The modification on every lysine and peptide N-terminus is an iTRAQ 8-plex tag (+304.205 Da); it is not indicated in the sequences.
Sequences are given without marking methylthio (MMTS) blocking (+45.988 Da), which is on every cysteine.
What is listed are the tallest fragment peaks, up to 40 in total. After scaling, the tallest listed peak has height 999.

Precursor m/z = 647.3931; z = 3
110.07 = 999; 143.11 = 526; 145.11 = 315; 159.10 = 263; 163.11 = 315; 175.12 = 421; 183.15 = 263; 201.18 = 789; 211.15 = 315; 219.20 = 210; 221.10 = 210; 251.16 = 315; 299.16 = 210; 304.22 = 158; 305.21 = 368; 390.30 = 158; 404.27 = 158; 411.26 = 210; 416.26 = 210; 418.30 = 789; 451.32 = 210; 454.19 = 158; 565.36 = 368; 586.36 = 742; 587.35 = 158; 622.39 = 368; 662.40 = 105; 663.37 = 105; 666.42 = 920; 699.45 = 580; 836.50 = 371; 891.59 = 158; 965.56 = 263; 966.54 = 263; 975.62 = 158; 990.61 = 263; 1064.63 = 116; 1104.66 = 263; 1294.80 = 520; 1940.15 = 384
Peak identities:
- 175.12: y1
- 416.26: y3
- 586.36: y5
- 699.45: y6
- 836.50: y7
- 965.56: y8
- 1064.63: y9
- 418.30: b1
- 565.36: b2
- 666.42: b3
- 975.62: b6
- 1104.66: b7
- 390.30: a1
- 411.26: internal TPIV
- 110.07: immonium H
- 305.21: tag ion
Potential peptides:
  IFTPIVEHLGLQIR (0.99)
Modified residues: only the fixed ones; Error: +0.7 ppm; Protein: RNA-binding protein PNO1 (PNO1, Q9NRX1); Position in protein: 95-108; Measured neutral mass: 1939.157 Da

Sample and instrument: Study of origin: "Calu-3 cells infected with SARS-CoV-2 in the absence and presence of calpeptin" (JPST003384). The sample comes from Homo sapiens. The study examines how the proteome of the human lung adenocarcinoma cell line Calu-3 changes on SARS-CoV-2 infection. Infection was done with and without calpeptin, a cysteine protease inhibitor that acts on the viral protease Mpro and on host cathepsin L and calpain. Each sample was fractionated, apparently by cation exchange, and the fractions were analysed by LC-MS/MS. Conditions of this sample: strain: Calu-3; material: cells. For digestion, trypsin was used. These spectra were measured on TripleTOF 5600.